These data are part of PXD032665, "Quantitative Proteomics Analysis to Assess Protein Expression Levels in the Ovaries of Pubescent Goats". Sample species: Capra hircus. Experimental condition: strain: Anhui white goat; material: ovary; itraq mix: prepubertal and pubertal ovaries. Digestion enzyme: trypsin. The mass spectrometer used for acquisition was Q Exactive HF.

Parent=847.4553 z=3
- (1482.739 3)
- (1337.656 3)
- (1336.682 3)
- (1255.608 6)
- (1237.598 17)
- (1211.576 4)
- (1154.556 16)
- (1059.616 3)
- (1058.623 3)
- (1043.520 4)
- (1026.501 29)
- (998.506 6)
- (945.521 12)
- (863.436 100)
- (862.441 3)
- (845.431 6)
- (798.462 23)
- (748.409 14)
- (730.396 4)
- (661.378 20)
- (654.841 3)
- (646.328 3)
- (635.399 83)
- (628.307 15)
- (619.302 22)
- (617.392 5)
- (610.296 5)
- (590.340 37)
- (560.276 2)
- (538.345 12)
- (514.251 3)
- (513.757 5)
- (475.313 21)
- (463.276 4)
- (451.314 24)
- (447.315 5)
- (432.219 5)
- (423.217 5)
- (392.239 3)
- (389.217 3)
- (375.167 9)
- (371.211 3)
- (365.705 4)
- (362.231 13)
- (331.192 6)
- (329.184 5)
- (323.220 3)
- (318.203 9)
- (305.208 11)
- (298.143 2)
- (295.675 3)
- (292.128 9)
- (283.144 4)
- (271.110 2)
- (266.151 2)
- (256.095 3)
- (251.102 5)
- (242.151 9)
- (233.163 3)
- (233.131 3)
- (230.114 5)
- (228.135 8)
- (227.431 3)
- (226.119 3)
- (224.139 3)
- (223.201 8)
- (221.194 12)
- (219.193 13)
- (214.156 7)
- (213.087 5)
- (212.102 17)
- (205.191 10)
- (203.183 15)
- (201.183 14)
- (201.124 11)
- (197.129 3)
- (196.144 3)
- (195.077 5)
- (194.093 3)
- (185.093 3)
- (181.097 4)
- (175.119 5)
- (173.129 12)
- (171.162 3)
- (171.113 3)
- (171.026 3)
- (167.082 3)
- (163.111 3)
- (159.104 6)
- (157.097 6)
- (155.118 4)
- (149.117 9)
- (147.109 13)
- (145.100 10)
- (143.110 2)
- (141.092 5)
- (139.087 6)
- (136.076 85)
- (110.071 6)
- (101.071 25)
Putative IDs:
1. (+304.21)-GIDASDYQTVQIFYPSK(+304.21) 99%
Modified residues: an iTRAQ 8-plex tag on the N-terminus and an iTRAQ 8-plex tag on K17
Chemical formula: C102[13C]14H178N26[15N]2O35
Calculated mass: 2539.3420 Da
Precursor mass error: +0.8 ppm
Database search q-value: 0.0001
Observed mass: 2539.344 Da
Residues the ladder does not order: V10-Q11
Peak identities: 101.071 = immonium Q, 136.076 = immonium Y, 157.097 = internal-PS-CO, 167.082 = internal-PS-H2O, 173.129 = internal-TV-CO, 185.093 = internal-PS, 201.124 = internal-TV, 212.102 = internal-QT-H2O, 214.156 = internal-QI-CO, 228.135 = internal-VQ, 230.114 = internal-QT, 242.151 = internal-QI, 292.128 = internal-YQ, 305.208 = tag ion, 318.203 = y3^2+, 362.231 = b1, 389.217 = internal-QIF, 447.315 = a2, 451.314 = y1, 475.313 = b2, 538.345 = y2, 590.340 = b3, 617.392 = y3-H2O, 635.399 = y3, 661.378 = b4, 730.396 = b5-H2O, 748.409 = b5, 798.462 = y4, 845.431 = b6-H2O, 863.436 = b6, 945.521 = y5, 998.506 = a7, 1026.501 = b7, 1058.623 = y6, 1154.556 = b8, 1237.598 = b9-H2O, 1255.608 = b9, 1336.682 = b10-H2O, 1337.656 = b10-NH3, 1482.739 = b11